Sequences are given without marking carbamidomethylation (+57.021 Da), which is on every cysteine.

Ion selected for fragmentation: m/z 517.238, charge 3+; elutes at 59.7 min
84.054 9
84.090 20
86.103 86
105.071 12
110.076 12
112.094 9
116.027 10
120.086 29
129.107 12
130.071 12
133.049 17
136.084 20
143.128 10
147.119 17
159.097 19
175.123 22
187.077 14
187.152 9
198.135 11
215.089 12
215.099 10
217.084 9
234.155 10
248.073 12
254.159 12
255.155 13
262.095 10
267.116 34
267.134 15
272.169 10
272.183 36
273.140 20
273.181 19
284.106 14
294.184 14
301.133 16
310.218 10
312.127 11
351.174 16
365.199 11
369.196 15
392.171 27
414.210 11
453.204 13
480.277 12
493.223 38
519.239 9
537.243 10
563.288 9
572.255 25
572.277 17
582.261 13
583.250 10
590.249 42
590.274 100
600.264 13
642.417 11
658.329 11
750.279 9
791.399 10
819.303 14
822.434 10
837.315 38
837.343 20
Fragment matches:
y1 +R 175.123
y3 +CG 392.171
y4 +T 493.223
y5 +P 590.274
y6 +C 750.279
y7 +S 837.343
b2 +EG 187.077
b4 +IN 414.210
b5 +W 600.264
y5-H2O 572.255
y7-H2O 819.303
b5-H2O 582.261
b5-NH3 583.250
a3 272.169
ID: EGINWISCPTCGR
Probability: 0.99
Modified residues: only the fixed ones; Elemental formula: C64H100N20O21S2; Theoretical neutral mass: 1548.6813 Da; Intensity explained: 28%; Backbone bonds with an ion: 9 of 12; Source protein: 4-hydroxy-3-methylbut-2-en-1-yl diphosphate synthase (flavodoxin) (ispG, O25342); Protein's organism: Helicobacter pylori; Order not fixed by the main ion series: E1-G2, I3-N4, C11-G12

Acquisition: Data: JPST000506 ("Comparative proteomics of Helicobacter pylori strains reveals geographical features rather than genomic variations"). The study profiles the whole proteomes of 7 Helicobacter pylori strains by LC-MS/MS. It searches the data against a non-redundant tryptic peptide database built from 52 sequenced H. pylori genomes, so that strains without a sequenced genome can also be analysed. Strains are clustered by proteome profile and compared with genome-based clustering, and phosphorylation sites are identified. Experimental condition: organism: Helicobacter pylori. The proteins underwent trypsin digestion.